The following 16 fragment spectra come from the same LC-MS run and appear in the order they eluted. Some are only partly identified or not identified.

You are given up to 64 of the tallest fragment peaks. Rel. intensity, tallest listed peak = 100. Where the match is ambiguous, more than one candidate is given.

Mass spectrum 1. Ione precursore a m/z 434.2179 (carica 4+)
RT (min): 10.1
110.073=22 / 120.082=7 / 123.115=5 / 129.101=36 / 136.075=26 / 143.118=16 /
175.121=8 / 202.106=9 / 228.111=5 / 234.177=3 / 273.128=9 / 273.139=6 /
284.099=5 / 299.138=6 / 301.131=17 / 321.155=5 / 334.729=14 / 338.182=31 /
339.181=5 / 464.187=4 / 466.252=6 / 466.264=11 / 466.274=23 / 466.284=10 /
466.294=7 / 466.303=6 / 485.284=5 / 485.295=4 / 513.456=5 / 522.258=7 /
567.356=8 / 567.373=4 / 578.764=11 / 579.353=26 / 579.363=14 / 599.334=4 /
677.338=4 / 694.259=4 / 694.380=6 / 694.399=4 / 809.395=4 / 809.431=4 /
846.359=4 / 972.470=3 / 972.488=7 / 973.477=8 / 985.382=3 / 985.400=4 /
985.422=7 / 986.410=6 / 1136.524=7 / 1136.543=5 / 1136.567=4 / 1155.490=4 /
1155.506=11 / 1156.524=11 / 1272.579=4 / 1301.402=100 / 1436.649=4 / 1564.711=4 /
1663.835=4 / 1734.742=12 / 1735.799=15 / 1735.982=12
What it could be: {"AVKYHYYDDLKYR": "high"}
Peak assignments:
y2 338.18
Imm-Y 136.08
y3 466.27
Imm-H 110.07
a2 143.12
y4 579.36
b9 1155.51
y1 175.12
y5 694.38
y5-NH3²⁺ 339.18
y2-NH3 321.16
y6 809.43
b5 599.33
y9 1272.58
y7 972.47

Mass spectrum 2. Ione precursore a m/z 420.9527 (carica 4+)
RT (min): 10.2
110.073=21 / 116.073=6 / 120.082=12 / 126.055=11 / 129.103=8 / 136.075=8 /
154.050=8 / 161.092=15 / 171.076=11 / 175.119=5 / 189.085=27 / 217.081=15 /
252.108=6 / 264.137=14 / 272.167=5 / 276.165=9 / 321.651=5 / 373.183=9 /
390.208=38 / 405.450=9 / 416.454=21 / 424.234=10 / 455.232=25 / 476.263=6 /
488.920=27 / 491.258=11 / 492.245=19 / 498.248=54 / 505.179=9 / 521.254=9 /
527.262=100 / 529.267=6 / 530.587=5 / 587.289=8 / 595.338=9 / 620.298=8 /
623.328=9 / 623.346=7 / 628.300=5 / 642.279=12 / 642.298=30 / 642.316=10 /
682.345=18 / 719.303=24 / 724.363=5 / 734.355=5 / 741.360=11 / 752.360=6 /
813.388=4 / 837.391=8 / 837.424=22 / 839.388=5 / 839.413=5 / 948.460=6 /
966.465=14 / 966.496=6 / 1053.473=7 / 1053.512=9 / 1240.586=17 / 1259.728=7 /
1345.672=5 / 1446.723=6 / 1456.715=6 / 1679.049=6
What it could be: {"TSEGVRYFVDHNTR": "high"}
Peak assignments:
y4 527.26
y12³⁺ 498.25
y3 390.21
y5 642.30
b2 189.09
y11³⁺ 455.23
precursor-H2O⁴⁺ 416.45
Imm-H 110.07
y11²⁺ 682.35
internal-SE 217.08
a2 161.09
y4²⁺ 264.14
Imm-F 120.08
y6 741.36
b2-H2O 171.08
y3-NH3 373.18
y2 276.17
Imm-Y 136.08
internal-HN 252.11
internal-GVRY 476.26
y11-H2O 1345.67
y1 175.12
y5²⁺ 321.65

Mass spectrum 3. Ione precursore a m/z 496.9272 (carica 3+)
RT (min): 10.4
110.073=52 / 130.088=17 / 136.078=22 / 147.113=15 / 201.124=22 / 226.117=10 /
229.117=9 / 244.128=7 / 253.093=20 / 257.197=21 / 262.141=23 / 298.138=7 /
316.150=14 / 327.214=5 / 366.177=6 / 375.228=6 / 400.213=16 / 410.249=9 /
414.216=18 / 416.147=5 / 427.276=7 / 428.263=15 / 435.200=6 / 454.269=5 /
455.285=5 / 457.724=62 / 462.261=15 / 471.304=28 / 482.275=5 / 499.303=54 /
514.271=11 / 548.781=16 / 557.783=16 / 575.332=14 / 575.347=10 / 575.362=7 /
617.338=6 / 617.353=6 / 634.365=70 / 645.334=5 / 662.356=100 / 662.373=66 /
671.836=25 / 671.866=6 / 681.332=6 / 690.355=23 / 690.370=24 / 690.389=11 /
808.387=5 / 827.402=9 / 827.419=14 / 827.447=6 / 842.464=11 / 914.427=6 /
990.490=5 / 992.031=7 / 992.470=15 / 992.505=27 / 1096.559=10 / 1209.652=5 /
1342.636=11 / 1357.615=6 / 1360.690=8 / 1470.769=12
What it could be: {"RGLTAYHDISLDK": "high"}
Peak assignments:
b6 662.36
a6 634.37
b8²⁺ 457.72
b5 499.30
Imm-H 110.07
a5 471.30
b12²⁺ 671.84
y6 690.37
y2 262.14
Imm-Y 136.08
internal-IS 201.12
internal-HD 253.09
y7²⁺ 414.22
y1-NH3 130.09
b7²⁺ 400.21
b10²⁺ 557.78
b10-H2O²⁺ 548.78
b4 428.26
y4 462.26
y1 147.11
y7 827.42
internal-DIS 316.15
b9²⁺ 514.27
b10-H2O 1096.56
y5 575.35
b4-H2O 410.25
internal-DI 229.12
internal-DIS-H2O 298.14
y2-H2O 244.13
internal-HDI 366.18
y3 375.23
b3 327.21
y8 990.49
b5-NH3 482.28
b11-H2O 1209.65
b6-NH3 645.33

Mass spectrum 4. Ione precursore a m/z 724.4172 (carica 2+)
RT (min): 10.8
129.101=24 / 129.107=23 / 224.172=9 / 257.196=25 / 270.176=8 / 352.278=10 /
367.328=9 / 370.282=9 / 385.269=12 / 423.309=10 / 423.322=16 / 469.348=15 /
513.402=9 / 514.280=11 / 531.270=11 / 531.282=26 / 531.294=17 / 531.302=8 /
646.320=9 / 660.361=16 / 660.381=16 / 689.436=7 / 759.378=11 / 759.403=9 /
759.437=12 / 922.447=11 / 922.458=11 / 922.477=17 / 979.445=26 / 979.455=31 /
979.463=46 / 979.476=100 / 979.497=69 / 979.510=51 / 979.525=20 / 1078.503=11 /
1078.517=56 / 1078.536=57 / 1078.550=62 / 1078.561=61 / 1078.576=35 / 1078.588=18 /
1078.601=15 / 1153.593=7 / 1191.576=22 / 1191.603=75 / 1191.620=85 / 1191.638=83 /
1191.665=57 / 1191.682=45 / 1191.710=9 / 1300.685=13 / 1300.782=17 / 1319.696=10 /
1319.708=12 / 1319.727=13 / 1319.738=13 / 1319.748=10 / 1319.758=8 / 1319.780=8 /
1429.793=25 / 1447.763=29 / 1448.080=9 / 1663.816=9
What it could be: {"KKLVGYLDRNLE": "high"}
Peak assignments:
y8 979.48
y10 1191.64
y9 1078.55
b2 257.20
y4 531.29
b11 1300.78
y11²⁺ 660.36
b4 469.35
y11 1319.73
y7 922.46
y9-NH3²⁺ 531.27
b3 370.28
y5 646.32
y6 759.40
b6 689.44

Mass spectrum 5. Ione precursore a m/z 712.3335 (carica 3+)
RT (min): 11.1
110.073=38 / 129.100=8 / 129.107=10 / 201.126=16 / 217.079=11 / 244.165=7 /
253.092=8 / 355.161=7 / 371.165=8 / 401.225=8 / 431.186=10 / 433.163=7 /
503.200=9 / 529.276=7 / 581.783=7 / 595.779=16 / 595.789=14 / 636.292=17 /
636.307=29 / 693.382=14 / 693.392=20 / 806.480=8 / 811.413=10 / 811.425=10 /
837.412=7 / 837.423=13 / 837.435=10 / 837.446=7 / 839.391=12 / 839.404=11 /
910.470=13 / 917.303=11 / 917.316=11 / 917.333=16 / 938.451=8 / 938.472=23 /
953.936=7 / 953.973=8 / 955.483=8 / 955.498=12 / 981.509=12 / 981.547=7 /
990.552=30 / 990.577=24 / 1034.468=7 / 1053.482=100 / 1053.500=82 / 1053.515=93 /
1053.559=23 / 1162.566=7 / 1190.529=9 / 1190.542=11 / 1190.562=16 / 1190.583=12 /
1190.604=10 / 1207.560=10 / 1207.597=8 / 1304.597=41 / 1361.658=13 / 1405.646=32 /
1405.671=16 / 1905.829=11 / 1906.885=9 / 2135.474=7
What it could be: {"EVPQENGM[+15.9949]EDPSISFSKPK": "fairly high"}
Peak assignments:
y9 990.55
y6 693.39
a2 201.13
y17 1906.89
y7 806.48
y2 244.17
y17²⁺ 953.94

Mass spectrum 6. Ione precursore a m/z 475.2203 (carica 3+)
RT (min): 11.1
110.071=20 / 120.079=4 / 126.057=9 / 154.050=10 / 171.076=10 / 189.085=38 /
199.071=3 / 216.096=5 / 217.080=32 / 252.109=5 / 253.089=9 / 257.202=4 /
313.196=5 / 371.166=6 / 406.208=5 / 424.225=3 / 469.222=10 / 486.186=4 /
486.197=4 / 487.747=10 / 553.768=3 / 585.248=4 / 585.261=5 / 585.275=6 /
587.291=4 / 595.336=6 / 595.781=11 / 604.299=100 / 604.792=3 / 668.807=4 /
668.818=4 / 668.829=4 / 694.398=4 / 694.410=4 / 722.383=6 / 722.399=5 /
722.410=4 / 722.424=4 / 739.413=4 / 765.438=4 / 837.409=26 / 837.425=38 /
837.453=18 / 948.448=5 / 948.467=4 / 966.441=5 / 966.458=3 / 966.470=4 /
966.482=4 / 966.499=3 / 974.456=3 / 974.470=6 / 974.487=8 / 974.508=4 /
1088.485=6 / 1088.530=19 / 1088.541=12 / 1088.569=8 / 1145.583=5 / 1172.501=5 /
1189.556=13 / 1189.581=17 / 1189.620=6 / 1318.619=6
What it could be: {"SEGVRYFVDHNT": "high"}
Peak assignments:
y10²⁺ 604.30
a2 189.09
b2 217.08
Imm-H 110.07
y10-H2O 1189.58
b10²⁺ 595.78
precursor-H2O³⁺ 469.22
y11-H2O 1318.62
y3 371.17
internal-GVR 313.20
y5 585.26
internal-HN 252.11
y2-H2O 216.10
y4 486.20
y11²⁺ 668.82
Imm-F 120.08
b2-H2O 199.07

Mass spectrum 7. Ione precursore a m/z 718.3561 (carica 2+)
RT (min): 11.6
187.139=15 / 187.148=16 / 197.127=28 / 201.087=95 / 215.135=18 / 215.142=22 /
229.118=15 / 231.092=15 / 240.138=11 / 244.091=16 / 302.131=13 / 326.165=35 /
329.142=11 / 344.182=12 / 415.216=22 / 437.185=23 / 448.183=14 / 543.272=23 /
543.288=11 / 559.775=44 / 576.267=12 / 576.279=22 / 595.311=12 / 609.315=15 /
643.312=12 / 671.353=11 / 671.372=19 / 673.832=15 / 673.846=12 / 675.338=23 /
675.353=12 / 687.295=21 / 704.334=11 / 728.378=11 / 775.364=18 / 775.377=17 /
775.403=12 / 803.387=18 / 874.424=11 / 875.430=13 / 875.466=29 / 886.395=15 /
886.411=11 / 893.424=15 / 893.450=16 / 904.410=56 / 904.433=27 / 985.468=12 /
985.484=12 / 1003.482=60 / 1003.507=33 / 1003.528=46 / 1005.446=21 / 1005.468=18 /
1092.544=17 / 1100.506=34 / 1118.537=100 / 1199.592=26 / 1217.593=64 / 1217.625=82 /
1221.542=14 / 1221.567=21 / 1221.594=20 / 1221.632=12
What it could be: {"LTEAQKGFQDVEA": "high"}
Peak assignments:
b10 1118.54
y2-H2O 201.09
b11 1217.63
y9-H2O 1003.48
b9 1003.53
b10²⁺ 559.78
b3-H2O 326.17
b8 875.47
b2-H2O 197.13
b11-H2O 1199.59
b5 543.27
b2 215.14
b4 415.22
y11 1221.57
b6 671.37
y10 1092.54
internal-QD 244.09
internal-VE 229.12
b12²⁺ 673.83
b11²⁺ 609.32
y8 893.42
internal-GFQD 448.18
y8-H2O 875.43
b3 344.18

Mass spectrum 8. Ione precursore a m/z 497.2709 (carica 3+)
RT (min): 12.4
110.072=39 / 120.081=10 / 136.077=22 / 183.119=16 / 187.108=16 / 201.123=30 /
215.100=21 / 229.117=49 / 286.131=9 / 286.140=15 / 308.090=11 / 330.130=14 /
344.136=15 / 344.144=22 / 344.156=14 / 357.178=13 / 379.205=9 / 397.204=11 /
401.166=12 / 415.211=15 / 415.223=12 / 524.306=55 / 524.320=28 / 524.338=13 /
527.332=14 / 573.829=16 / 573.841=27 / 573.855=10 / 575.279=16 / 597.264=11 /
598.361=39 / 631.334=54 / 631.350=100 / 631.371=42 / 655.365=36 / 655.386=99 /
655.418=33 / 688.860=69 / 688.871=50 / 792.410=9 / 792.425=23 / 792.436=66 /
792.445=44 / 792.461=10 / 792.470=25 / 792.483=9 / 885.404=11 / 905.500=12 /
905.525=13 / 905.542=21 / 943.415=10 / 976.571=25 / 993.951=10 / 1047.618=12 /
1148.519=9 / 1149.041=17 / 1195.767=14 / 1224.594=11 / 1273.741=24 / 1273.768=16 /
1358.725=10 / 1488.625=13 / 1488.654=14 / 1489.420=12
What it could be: {"LDDVAALHGPVVRQ": "high"}
Peak assignments:
y12²⁺ 631.35
y6 655.39
y10²⁺ 524.31
y13²⁺ 688.87
b2 229.12
y7 792.45
y5 598.36
Imm-H 110.07
a2 201.12
y11²⁺ 573.84
y9 976.57
b3 344.14
internal-DV 215.10
internal-DV-CO 187.11
internal-DVA 286.14
internal-DDV 330.13
y8 905.53
internal-DVAA 357.18
y10 1047.62
internal-DDVA 401.17
y13-H2O 1358.73
internal-ALHG 379.21

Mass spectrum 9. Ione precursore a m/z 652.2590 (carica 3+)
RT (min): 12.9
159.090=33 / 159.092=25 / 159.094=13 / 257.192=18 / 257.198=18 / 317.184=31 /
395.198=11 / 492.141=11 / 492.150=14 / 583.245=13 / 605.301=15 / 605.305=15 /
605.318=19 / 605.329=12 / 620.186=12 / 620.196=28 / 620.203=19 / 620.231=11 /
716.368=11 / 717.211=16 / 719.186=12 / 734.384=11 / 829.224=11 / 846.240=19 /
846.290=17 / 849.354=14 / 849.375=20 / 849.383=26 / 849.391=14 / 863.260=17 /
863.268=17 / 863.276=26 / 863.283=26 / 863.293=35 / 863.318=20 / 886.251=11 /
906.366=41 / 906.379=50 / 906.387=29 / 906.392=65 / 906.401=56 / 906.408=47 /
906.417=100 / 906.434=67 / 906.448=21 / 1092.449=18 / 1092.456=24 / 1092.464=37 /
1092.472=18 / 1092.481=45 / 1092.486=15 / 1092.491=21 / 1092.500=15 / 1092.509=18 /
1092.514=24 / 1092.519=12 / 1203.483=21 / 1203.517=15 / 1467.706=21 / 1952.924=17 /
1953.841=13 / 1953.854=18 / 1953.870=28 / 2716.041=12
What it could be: {"M[+15.9949]DDNQNEWGDEDLETK": "fairly high"}
Peak assignments:
y8 906.41
b5 620.20
b7 863.28
y7 849.38
Imm-W 159.09
y5 605.32
b6-NH3 717.21
y9 1092.49
y10-H2O 1203.52
b4 492.14

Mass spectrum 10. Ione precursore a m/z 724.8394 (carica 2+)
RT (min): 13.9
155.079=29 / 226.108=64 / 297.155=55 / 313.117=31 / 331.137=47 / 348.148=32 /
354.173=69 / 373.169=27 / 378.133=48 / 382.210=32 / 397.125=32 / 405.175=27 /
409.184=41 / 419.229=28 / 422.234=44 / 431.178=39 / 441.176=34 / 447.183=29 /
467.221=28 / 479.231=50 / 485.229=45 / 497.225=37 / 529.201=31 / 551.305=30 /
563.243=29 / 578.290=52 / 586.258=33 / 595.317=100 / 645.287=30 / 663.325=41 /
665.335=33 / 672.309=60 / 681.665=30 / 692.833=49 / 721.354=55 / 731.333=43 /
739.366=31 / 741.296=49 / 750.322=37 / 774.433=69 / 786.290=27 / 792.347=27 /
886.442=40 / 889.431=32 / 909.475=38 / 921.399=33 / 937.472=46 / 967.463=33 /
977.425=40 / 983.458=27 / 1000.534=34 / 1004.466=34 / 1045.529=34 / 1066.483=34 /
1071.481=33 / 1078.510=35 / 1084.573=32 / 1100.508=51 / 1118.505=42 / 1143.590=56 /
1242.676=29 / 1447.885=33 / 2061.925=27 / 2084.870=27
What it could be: {"GPAQQLSGFNTNQS": "high"}
Peak assignments:
b6 595.32
b4 354.17
b8-H2O 721.35
internal-PAQ 297.16
b6-NH3 578.29
b9 886.44
y4-H2O 431.18
y9 967.46
b7-NH3 665.34
y3 348.15
b8 739.37
b2 155.08
y5 563.24
b10-NH3 983.46

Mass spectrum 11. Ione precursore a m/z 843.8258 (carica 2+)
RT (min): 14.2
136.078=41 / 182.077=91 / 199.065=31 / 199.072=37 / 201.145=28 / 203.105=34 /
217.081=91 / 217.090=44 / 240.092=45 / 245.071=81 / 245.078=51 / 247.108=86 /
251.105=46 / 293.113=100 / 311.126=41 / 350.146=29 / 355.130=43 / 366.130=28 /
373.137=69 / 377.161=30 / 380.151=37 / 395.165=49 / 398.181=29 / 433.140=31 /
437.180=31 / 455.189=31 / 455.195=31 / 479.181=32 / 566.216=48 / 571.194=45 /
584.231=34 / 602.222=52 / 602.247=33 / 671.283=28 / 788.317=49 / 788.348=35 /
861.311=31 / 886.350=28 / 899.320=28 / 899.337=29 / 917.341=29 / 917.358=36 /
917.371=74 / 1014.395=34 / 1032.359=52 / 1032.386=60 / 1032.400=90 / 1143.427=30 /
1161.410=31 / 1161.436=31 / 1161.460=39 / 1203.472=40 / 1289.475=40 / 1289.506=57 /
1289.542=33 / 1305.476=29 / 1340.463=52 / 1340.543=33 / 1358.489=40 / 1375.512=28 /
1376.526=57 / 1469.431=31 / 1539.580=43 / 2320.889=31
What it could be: {"GPSGSSEWEDEQSEY": "high"}
Peak assignments:
y2-H2O 293.11
internal-DEQ 373.14
b10 1032.39
b12 1289.51
b13 1376.53
b8 788.32
y2 311.13
Imm-Y 136.08
b13-H2O 1358.49
y3-H2O 380.15
b9 917.36
b7-H2O 584.23
b10-H2O 1014.40
b7 602.25
b6-H2O 455.19
b11 1161.44
b11-H2O 1143.43
b9-H2O 899.34
y7 899.32

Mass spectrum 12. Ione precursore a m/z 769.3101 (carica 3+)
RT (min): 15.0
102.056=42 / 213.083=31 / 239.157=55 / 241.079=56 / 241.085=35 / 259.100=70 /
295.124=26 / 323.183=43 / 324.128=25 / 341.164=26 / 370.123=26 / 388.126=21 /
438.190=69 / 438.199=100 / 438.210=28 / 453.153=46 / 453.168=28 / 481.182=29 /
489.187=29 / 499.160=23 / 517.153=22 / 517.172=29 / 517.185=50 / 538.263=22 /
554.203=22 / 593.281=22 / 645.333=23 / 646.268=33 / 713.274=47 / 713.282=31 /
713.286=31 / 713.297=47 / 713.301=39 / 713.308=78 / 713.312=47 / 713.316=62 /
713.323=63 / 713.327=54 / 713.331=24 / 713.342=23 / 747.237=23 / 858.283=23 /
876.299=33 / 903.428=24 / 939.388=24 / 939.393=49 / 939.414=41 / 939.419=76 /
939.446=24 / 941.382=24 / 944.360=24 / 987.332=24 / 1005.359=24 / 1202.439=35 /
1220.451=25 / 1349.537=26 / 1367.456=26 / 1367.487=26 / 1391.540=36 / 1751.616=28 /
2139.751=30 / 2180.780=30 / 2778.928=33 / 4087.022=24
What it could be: {"EEEEEETETNFPEPPQDQE": "fairly high"}
Peak assignments:
b2-H2O 241.08
y6 713.31
a1 102.06
y8 939.41
b10-H2O 1202.44
b7 876.30
b4 517.17
a4 489.19
b3-H2O 370.12
b11 1367.49
b10 1220.45
b8 1005.36
b8-H2O 987.33
b7-H2O 858.28
b4-H2O 499.16

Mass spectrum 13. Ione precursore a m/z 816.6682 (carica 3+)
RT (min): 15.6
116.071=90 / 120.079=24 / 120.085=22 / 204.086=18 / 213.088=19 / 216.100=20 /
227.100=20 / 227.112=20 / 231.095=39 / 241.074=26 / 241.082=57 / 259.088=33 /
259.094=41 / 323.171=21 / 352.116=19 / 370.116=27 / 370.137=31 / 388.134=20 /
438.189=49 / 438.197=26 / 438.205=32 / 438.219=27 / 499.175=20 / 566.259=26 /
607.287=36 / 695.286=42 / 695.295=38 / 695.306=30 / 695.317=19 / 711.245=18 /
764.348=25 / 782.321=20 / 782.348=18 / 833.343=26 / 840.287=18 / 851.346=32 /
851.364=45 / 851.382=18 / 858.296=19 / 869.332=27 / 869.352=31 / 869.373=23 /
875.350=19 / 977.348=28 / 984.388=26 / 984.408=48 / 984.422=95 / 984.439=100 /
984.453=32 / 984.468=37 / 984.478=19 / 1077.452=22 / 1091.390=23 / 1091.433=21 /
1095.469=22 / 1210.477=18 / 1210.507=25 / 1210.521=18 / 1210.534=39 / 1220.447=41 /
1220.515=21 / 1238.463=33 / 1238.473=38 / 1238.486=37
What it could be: {"EEEEETETNFPEPPQDQESSP": "fairly high"}
Peak assignments:
y9 984.42
y1 116.07
b2-H2O 241.08
b2 259.09
b10-H2O 1220.45
a2 231.10
internal-PPQDQE 695.30
b10 1238.47
b8 977.35
internal-PPQDQ 566.26
internal-PPQD 438.20
Imm-F 120.08
b9 1091.39
y8-H2O 869.37
y10-H2O 1095.47
internal-PPQ 323.17
b4-H2O 499.18
b3 388.13
b7-H2O 858.30
a10 1210.48
y11 1210.52

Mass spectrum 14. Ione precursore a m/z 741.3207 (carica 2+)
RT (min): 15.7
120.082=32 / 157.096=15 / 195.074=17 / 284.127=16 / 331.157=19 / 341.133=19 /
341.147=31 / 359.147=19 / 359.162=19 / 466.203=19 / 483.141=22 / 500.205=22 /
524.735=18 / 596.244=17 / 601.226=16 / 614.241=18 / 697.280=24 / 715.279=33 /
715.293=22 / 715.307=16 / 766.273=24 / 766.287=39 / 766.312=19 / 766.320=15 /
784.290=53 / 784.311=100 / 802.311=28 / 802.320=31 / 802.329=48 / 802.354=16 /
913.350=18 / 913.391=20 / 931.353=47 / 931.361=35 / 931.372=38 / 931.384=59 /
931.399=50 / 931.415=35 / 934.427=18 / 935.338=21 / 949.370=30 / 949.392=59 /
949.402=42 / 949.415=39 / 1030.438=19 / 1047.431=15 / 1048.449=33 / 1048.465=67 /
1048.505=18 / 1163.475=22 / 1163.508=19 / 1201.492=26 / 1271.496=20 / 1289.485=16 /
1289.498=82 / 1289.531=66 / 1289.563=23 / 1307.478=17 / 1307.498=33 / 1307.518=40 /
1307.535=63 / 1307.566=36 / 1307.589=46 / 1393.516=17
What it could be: {"NPEGSETSFVDSGVG": "medium", "PNEGSETSFVDSGVG": "very low"}
Peak assignments (top candidate):
b8-H2O 784.31
b10 1048.47
b13-H2O 1289.53
b13 1307.54
b9 949.39
b9-H2O 931.38
Imm-F 120.08
b8 802.32
b3 341.15
b7-H2O 697.28
b11 1163.48
b7 715.29
b10-H2O 1030.44
b6 614.24
b2-NH3 195.07
y2-H2O 157.10

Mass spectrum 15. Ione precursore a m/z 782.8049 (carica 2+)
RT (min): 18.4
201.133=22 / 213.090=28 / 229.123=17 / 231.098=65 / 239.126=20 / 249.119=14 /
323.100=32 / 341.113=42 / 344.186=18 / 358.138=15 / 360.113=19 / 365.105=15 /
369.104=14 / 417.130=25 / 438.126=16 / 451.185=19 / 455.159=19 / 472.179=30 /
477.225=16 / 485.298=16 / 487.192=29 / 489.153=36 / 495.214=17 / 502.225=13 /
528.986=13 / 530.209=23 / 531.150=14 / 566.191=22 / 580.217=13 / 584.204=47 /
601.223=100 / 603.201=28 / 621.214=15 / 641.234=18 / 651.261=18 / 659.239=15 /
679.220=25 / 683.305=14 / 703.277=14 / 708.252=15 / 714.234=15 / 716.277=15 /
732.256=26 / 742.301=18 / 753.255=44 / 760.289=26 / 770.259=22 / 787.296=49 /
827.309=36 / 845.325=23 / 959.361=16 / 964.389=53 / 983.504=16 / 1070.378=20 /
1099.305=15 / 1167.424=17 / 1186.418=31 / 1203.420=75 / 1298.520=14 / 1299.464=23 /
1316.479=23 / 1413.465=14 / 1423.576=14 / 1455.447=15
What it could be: {"DNQNEWGDEDLET": "high"}
Peak assignments:
b5 601.22
b10 1203.42
y2-H2O 231.10
y8 964.39
b6 787.30
b5-NH3 584.20
b3-NH3 341.11
b7-NH3 827.31
b4 472.18
internal-NEWG 487.19
y7-H2O 760.29
b11 1316.48
b11-NH3 1299.46
b6-NH3 770.26
b9-H2O 1070.38
b4-NH3 455.16
y3-H2O 344.19
y4 477.23
b8 959.36
b3 358.14
y6-H2O 703.28

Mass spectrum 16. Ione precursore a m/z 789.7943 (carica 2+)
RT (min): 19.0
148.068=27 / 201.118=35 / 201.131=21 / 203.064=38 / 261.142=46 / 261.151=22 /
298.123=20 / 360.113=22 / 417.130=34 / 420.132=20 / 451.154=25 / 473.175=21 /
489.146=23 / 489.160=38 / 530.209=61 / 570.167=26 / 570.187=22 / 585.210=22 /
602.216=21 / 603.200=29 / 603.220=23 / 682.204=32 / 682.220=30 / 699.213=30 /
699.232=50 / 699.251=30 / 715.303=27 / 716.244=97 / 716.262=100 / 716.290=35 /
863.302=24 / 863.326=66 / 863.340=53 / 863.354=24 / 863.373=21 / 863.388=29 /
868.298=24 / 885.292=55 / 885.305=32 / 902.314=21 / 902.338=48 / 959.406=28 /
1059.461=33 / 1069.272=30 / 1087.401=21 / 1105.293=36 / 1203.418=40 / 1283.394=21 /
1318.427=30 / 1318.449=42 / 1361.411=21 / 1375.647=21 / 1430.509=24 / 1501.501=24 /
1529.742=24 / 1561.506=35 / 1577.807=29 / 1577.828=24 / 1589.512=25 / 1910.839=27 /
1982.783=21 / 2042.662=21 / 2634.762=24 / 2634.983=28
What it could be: {"DDNQNEWGDEDLE": "fairly high"}
Peak assignments:
b6 716.24
y7 863.34
b7 902.34
y2 261.14
b11 1318.45
b10 1203.42
a2 203.06
b7-NH3 885.31
b6-NH3 699.21
b5-NH3 570.19

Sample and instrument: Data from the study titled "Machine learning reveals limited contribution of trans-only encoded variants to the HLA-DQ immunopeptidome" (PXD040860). Species of origin: Homo sapiens. Conditions of this sample: run type: fraction series; strain: IHW09004; material: HLA-homozygous B lymphoblastoid cells; medium: RPMI with 15% fetal bovine serum and sodium pyruvate; extract: HLA-DQ-bound peptides (SPVL3 antibody affinity eluate); fraction: RP-HPLC fraction 19. A protease was not used on the sample before the peptides were measured. Data acquired on TripleTOF 5600.